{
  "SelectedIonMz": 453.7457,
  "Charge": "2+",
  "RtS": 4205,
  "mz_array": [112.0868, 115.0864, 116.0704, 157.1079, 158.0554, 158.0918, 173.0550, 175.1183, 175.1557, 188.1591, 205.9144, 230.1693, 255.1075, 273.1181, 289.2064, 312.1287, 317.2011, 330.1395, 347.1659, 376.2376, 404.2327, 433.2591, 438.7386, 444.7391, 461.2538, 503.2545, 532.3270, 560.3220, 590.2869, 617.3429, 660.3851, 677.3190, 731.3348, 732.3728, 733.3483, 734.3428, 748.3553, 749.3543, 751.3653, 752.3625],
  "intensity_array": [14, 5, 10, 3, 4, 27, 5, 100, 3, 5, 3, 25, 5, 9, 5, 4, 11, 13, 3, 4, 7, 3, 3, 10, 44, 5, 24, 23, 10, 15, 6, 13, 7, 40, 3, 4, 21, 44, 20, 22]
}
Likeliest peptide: [TMT6plex]-SSGVGDR
Match probability: 0.99
PTMs: a TMT 6/10/11-plex tag on the N-terminus; Calculated monoisotopic mass: 905.4769 Da; Mass error: -0.1 ppm; Intensity explained: 69%; Neutral mass: 905.477 Da; Residues whose order the peaks leave open: none
Ion assignments: 112.0868 R-NH3 immonium; 157.1079 y1-H2O; 158.0918 y1-NH3; 173.0550 int. GD; 175.1183 y1; 230.1693 whole tag; 273.1181 y2-NH3; 289.2064 a1; 317.2011 b1; 330.1395 y3-NH3; 347.1659 y3; 376.2376 a2; 404.2327 b2; 433.2591 a3; 444.7391 precursor-H2O²⁺; 461.2538 b3; 503.2545 y5; 532.3270 a4; 560.3220 b4; 590.2869 y6; 617.3429 b5; 732.3728 b6

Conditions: Sample: Chlamydomonas reinhardtii. The study asks how the kinase CDKL5 (LF5) is activated by LF2 and how its loss changes cilia in Chlamydomonas. Purified flagella from wild type and lf5 mutant cells, along with CDKL5 mutant and rescued strains, were compared by TMT-labelled proteomics and phosphoproteomics. Each run holds a TMT mix of several strains. Experimental condition: method: TMT 6-plex, Q Exactive Plus. Cleaved with trypsin. Fragmented by HCD.